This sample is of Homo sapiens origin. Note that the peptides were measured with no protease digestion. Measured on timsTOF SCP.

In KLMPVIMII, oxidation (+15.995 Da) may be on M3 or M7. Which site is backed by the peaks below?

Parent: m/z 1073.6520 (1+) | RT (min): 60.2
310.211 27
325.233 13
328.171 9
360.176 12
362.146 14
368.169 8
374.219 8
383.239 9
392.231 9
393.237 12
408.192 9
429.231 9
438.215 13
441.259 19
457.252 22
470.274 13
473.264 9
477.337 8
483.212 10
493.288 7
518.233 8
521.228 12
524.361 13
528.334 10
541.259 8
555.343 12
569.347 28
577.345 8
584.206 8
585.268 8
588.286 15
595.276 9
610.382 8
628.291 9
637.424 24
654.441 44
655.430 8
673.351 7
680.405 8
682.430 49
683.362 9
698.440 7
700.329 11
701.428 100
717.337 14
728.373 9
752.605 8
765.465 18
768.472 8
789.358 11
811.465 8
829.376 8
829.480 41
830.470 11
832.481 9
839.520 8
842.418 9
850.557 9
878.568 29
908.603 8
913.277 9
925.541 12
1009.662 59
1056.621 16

The modification resides on M7; written in full, KLMPVIM[+15.9949]II. Localization to M7 is in line with b5 at 569.347, b6 at 682.430 and y6 at 701.428; localization to M3 is not.

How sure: secure
Assigned peaks: 392.23 = y3 | 701.43 = y6 | 832.48 = y7 | 470.27 = b4 | 569.35 = b5 | 682.43 = b6 | 829.48 = b7 | 637.42 = y6-CH4SO | 768.47 = y7-CH4SO | 765.47 = b7-CH4SO | 811.47 = b7-H2O | 925.54 = b8-NH3 | 654.44 = a6 | 1009.66 = parent-CH4SO | 1056.62 = parent-NH3 | 310.21 = internal PVI | 328.17 = internal MPV | 441.26 = internal LMPV | 457.25 = internal PVIM[+15.9949] | 830.47 = b7 iso1